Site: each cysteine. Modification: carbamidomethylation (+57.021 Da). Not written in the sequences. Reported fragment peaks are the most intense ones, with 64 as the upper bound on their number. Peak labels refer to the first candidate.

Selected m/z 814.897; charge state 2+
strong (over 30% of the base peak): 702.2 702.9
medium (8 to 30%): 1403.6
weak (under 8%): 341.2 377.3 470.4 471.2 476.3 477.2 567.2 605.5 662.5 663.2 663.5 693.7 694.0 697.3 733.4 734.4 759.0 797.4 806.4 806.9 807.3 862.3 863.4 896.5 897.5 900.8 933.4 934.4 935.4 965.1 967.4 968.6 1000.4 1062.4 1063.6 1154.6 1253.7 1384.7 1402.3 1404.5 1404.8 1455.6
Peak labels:
377.3  y3
476.3  y4
662.5  y6
733.4  y7
702.2  y13++
1384.7  y13-H2O
Plausible peptides: {"LLPNEEAEAGEVMAR": "very high"}
Elemental formula: C68H113N19O25S
Calculated mass: 1627.7876 Da
Share of listed intensity explained: 51%
Bonds covered: 5 of 14
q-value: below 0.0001
Protein match: Mercuric reductase (AB1Y20_007102, A0AB34J2A8)
Location: 222-236
Species: Prymnesium parvum
Precursor neutral mass: 1627.779 Da

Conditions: Sample: Prymnesium parvum. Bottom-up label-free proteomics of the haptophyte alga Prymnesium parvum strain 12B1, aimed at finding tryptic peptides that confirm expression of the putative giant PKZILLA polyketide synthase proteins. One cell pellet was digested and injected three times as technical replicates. Conditions of this sample: strain: 12B1; material: lyophilized cell pellet; extract: tryptic peptides (urea/SDS lysate). The protease used was trypsin. Which instrument and fragmentation? Orbitrap Fusion and CID. Fragment masses are of low resolution, good to about 0.5 m/z.